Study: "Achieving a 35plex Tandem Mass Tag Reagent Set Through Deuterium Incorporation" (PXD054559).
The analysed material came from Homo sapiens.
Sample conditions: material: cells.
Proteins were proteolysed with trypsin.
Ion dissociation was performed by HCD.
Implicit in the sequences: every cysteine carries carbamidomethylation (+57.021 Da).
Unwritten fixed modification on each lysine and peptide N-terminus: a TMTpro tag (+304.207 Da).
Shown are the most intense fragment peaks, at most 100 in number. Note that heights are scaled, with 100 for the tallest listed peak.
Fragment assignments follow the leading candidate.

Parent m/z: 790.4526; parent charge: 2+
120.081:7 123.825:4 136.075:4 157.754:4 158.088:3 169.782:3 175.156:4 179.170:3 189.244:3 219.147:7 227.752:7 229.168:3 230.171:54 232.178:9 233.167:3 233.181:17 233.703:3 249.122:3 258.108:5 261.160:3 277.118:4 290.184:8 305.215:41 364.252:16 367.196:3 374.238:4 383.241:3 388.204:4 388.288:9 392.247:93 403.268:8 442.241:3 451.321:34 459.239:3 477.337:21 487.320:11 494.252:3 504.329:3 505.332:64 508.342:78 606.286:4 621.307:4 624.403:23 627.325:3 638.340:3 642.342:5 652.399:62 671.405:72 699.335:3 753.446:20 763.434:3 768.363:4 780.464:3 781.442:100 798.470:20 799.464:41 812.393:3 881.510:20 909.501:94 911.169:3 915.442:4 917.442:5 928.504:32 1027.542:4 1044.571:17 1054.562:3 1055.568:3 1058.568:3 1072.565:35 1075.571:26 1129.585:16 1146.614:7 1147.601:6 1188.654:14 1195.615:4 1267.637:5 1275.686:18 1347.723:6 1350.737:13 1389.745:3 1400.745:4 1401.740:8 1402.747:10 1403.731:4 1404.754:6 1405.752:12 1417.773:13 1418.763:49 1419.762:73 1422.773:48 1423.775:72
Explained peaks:
451.321  y1
508.342  y2
671.405  y3
799.464  y4
928.504  y5
1075.571  y6
1188.654  y7
392.247  b1
505.332  b2
652.399  b3
781.442  b4
909.501  b5
1072.565  b6
1129.585  b7
487.320  b2-H2O
763.434  b4-H2O
1054.562  b6-H2O
364.252  a1
477.337  a2
624.403  a3
753.446  a4
881.510  a5
1044.571  a6
233.167  internal LF-CO
249.122  internal FE-CO
258.108  internal EQ
261.160  internal LF
277.118  internal FE
120.081  Imm-F
136.075  Imm-Y
305.215  tag ion
1055.568  b6-H2O M+1
Top candidate: SLFEQYGK
Certainty: 99%
Other contenders: none found
Molecular formula: C61[13C]14H116N12[15N]4O20; Matched intensity: 61%; Bond coverage: 7 of 7; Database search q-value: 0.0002; Neutral mass: 1578.891 Da